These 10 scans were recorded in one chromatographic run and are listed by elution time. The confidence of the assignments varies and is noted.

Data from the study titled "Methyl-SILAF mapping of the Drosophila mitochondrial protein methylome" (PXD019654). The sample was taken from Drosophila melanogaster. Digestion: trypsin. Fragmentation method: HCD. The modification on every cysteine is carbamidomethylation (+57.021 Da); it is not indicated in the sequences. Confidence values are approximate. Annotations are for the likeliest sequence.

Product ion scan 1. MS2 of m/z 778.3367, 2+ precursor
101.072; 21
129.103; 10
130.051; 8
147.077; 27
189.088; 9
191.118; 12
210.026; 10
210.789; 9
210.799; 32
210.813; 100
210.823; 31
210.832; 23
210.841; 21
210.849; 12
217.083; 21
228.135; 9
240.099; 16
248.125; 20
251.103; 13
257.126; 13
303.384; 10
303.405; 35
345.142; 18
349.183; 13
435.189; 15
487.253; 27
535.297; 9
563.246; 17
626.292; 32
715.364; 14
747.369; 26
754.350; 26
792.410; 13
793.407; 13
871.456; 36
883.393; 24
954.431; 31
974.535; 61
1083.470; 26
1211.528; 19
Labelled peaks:
ion	m/z
Q immonium	101.07
a(2)+	189.09
b(2)+	217.08
b(3)+	345.14
y(3)+	349.18
y(6)+	626.29
y(7)+	754.35
y(8)+	883.39
y(9)+	954.43
y(10)+	1083.47
y(11)+	1211.53
Putative peptide: SEQQEAEQGGYSSR - 0.99
Bonds covered: 8 of 13 | Order taken from the database: S1-E2, G9-Y11, S12-R14

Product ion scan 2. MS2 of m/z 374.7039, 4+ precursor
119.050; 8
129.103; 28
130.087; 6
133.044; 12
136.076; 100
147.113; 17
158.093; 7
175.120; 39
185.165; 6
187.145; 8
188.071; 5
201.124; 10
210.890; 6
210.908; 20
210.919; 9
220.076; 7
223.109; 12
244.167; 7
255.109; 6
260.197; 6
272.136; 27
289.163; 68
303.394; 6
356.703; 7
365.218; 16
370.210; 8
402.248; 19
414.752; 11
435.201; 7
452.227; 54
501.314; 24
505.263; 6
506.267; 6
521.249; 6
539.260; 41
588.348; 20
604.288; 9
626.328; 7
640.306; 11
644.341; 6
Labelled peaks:
ion	m/z
Y immonium	136.08
y(1)-NH3+	158.09
y(1)+	175.12
internal-VT	201.12
y(2)-NH3+	272.14
y(2)+	289.16
b(7)-H2O++	370.21
y(3)-NH3+	435.20
y(3)+	452.23
y(4)-H2O+	521.25
y(4)+	539.26
b(6)-H2O+	626.33
y(5)+	640.31
b(6)+	644.34
Putative peptide: KGDKNTIVTSYNR - 0.99
Bonds covered: 6 of 12 | Order taken from the database: K1-T6, I7-V8

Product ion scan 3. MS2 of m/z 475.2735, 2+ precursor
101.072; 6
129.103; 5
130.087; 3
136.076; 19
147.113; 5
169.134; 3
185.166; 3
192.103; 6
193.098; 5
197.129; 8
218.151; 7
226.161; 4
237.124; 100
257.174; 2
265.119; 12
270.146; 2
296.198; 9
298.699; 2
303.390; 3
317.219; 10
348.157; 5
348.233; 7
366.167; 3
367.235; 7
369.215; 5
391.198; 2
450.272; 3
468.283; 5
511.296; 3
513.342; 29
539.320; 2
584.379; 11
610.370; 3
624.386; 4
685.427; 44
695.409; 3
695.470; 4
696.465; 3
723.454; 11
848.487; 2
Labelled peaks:
ion	m/z
y(1)-H2O+	129.10
y(1)-NH3+	130.09
Y immonium	136.08
y(1)+	147.11
internal-PV-CO	169.13
internal-PV	197.13
y(2)+	218.15
a(2)+	237.12
y(5)++	257.17
b(2)+	265.12
internal-TAP	270.15
internal-PVV	296.20
y(3)+	317.22
b(3)-H2O+	348.16
b(3)+	366.17
internal-APVV	367.24
internal-TAPV	369.22
y(5)+	513.34
y(6)+	584.38
y(7)+	685.43
y(8)+	848.49
Putative peptide: TYTAPVVAK - 0.99
Bonds covered: 7 of 8 | Order taken from the database: P5-V6

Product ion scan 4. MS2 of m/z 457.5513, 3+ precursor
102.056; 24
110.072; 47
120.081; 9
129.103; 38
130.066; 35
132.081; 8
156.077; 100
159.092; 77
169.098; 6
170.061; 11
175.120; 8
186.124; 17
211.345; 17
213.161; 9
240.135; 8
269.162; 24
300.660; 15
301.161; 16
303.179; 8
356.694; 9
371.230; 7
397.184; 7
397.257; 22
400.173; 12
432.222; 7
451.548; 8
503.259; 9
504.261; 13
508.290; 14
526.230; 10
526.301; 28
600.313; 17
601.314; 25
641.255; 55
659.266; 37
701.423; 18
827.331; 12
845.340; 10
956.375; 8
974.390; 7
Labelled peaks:
ion	m/z
a(1)+	102.06
H immonium	110.07
y(1)+	156.08
W immonium	159.09
y(2)+	269.16
y(5)++	356.69
internal-EKI	371.23
b(3)-H2O+	397.18
y(3)+	397.26
parent-H2O+++	451.55
y(4)-H2O+	508.29
b(4)-H2O+	526.23
y(4)+	526.30
b(5)-H2O+	641.26
b(5)+	659.27
b(6)-H2O+	827.33
b(6)+	845.34
b(7)-H2O+	956.38
b(7)+	974.39
Putative peptide: EEREDWEKIH - 0.99
Bonds covered: 5 of 9 | Order taken from the database: E1-D5

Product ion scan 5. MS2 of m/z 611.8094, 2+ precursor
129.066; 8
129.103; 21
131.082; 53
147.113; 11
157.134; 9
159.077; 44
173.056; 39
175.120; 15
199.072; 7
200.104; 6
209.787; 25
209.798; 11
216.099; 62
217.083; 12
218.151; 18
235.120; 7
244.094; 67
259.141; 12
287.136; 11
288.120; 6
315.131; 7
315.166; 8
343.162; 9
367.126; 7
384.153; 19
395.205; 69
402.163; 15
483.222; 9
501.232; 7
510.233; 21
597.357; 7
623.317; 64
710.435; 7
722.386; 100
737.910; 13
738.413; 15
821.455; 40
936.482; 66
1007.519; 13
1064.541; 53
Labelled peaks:
ion	m/z
internal-AG	129.07
a(2)+	131.08
b(2)+	159.08
internal-DG	173.06
y(1)+	175.12
internal-AGA	200.10
b(3)+	216.10
internal-GAD	244.09
a(4)+	259.14
b(4)+	287.14
internal-AGAD	315.13
internal-GADV	343.16
b(5)-H2O+	384.15
y(3)+	395.21
b(5)+	402.16
b(6)-H2O+	483.22
b(6)+	501.23
y(4)+	510.23
y(5)+	623.32
y(6)+	722.39
y(7)+	821.46
y(8)+	936.48
y(9)+	1007.52
y(10)+	1064.54
Putative peptide: SAGADVVLDGYR - 0.99
Bonds covered: 9 of 11 | Order taken from the database: S1-A2, G10-Y11

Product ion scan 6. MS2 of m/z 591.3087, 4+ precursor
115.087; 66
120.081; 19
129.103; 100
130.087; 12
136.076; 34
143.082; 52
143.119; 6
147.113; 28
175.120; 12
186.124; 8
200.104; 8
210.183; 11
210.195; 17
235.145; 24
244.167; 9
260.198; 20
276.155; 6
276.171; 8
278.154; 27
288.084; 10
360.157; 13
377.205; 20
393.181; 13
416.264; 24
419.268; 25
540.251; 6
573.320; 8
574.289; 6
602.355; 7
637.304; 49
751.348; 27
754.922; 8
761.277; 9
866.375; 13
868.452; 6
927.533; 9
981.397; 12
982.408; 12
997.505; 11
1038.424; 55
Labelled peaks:
ion	m/z
F immonium	120.08
y(1)-H2O+	129.10
y(1)-NH3+	130.09
Y immonium	136.08
y(1)+	147.11
y(2)+	260.20
b(2)+	276.17
y(5)+	602.36
Putative peptide: FKVAYGHENVKADSDVNIDLK - 0.60

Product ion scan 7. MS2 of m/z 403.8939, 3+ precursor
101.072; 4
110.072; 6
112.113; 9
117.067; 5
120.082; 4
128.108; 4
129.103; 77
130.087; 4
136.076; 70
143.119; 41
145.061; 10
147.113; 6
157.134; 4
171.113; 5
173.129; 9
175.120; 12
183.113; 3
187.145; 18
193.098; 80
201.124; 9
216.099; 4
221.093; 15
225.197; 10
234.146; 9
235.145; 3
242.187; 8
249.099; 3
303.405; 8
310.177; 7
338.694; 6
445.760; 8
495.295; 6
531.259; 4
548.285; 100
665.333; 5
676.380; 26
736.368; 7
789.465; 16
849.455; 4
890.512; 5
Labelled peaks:
ion	m/z
F immonium	120.08
Y immonium	136.08
internal-VT-CO	173.13
y(1)+	175.12
internal-VT-H2O	183.11
a(2)+	193.10
internal-VT	201.12
b(2)+	221.09
internal-LK	242.19
y(5)++	338.69
y(7)++	445.76
y(8)++	495.30
y(4)-NH3+	531.26
y(4)+	548.29
y(5)+	676.38
y(6)+	789.47
y(7)+	890.51
Putative peptide: GYVTLKPFER - 0.99
Bonds covered: 6 of 9 | Order taken from the database: G1-Y2, P7-E9

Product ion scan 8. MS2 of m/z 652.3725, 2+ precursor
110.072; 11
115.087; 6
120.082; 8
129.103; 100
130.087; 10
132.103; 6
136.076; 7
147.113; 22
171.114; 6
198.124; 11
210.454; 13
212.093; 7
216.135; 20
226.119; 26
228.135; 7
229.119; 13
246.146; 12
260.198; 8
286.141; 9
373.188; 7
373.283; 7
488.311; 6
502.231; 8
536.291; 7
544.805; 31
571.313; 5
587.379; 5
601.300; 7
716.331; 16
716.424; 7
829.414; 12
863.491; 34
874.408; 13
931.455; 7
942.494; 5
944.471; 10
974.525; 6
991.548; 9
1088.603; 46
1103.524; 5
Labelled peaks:
ion	m/z
F immonium	120.08
y(1)-H2O+	129.10
y(1)-NH3+	130.09
y(1)+	147.11
b(2)-H2O+	198.12
b(2)+	216.14
internal-PQ	226.12
internal-EV	229.12
y(2)+	260.20
internal-PQF	373.19
y(3)+	373.28
y(4)+	488.31
internal-PQFE	502.23
y(9)-NH3++	536.29
y(9)++	544.81
y(5)+	587.38
internal-PQFEV	601.30
internal-PQFEVD	716.33
y(6)+	716.42
y(7)+	863.49
b(8)+	931.46
y(8)-NH3+	974.53
y(8)+	991.55
y(9)+	1088.60
Putative peptide: SKPQFEVDIIK - 0.99
Bonds covered: 9 of 10 | Order taken from the database: S1-K2

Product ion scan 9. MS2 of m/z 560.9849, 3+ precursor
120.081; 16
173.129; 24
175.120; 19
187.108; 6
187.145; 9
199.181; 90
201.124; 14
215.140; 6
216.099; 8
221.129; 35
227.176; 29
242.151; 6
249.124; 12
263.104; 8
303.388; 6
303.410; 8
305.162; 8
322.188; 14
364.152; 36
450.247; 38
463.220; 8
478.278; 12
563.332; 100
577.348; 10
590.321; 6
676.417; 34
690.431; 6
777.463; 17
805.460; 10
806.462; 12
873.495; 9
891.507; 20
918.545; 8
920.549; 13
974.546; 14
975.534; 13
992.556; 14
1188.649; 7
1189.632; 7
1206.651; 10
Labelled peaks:
ion	m/z
F immonium	120.08
internal-VT-CO	173.13
y(1)+	175.12
internal-IT-CO	187.15
a(2)+	199.18
internal-VT	201.12
internal-IT	215.14
internal-TN	216.10
internal-TF-CO	221.13
b(2)+	227.18
internal-LQ	242.15
internal-TF	249.12
internal-FD	263.10
y(2)-NH3+	305.16
y(2)+	322.19
internal-TFD	364.15
y(3)+	450.25
internal-TFDV	463.22
y(4)+	563.33
b(5)+	590.32
y(5)+	676.42
y(6)+	777.46
y(7)-H2O+	873.50
y(7)+	891.51
y(8)-H2O+	974.55
y(8)-NH3+	975.53
y(8)+	992.56
y(10)-H2O+	1188.65
y(10)-NH3+	1189.63
y(10)+	1206.65
Putative peptide: LITFDVTNTLLQFR - 0.99
Bonds covered: 11 of 13 | Order taken from the database: T3-F4

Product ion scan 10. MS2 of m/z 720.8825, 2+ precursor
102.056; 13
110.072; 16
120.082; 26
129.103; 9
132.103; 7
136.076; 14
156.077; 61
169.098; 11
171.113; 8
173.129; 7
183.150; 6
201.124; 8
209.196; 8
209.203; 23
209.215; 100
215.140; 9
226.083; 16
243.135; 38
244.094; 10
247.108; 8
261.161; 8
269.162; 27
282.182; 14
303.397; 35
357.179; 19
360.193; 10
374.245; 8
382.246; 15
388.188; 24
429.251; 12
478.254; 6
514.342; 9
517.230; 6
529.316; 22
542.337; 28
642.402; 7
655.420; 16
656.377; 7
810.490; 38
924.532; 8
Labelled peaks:
ion	m/z
E immonium	102.06
H immonium	110.07
F immonium	120.08
Y immonium	136.08
y(1)+	156.08
a(2)+	247.11
y(2)+	269.16
internal-PAL	282.18
internal-LEN	357.18
a(3)+	360.19
internal-LFL	374.25
y(3)+	382.25
b(3)+	388.19
internal-PALF	429.25
b(4)+	517.23
y(4)+	529.32
internal-PALFL	542.34
y(5)+	642.40
internal-PALFLL	655.42
y(7)+	810.49
y(8)+	924.53
Putative peptide: (pyro)-QYLENPALFLLH - 0.99
Bonds covered: 8 of 11 | Order taken from the database: Q1-L3, P6-A7